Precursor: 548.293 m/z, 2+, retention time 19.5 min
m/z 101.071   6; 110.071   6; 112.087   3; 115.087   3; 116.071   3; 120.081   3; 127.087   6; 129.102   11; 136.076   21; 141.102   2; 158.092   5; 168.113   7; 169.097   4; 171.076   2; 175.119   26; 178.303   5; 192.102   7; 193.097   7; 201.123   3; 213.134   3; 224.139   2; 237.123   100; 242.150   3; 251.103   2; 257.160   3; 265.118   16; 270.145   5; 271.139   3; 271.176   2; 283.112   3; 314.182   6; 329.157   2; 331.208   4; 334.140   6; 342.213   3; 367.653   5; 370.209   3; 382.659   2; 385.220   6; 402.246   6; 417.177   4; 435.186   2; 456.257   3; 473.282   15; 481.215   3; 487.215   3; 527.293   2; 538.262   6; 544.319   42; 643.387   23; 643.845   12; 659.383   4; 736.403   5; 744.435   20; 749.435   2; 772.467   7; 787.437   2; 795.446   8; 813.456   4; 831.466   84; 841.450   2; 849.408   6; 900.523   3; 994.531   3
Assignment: TYSTVAAAGVR
Certainty: 99%
Also possible: none
Calculated mass: 1094.5720 Da
Backbone bonds with an ion: 9 of 10
Protein match: 60S ribosomal protein L37a (O3P69_011601, A0AAW0T6F1)
Position in protein: 89-99
Protein's organism: Scylla paramamosain
Observed mass: 1094.571 Da
Peptide ends: one end was not made by the enzyme
Residues the ladder does not order: G9-V10
Annotated peaks:
- 112.09: immonium R-NH3
- 136.08: immonium Y
- 158.09: y(1)-NH3
- 175.12: y(1)
- 201.12: TV internal
- 237.12: a(2)
- 242.15: VAA internal
- 251.10: YS internal
- 257.16: y(2)-NH3
- 265.12: b(2)
- 271.14: AAAG internal
- 314.18: y(3)-NH3
- 331.21: y(3)
- 334.14: b(3)-H2O
- 385.22: y(4)-NH3
- 402.25: y(4)
- 435.19: b(4)-H2O
- 456.26: y(5)-NH3
- 473.28: y(5)
- 527.29: y(6)-NH3
- 544.32: y(6)
- 643.39: y(7)
- 744.44: y(8)
- 813.46: y(9)-H2O
- 831.47: y(9)
- 994.53: y(10)

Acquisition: The sample was prepared from Scylla paramamosain. Protease used: trypsin. Fragmentation by HCD; spectra measured on Orbitrap Fusion Lumos.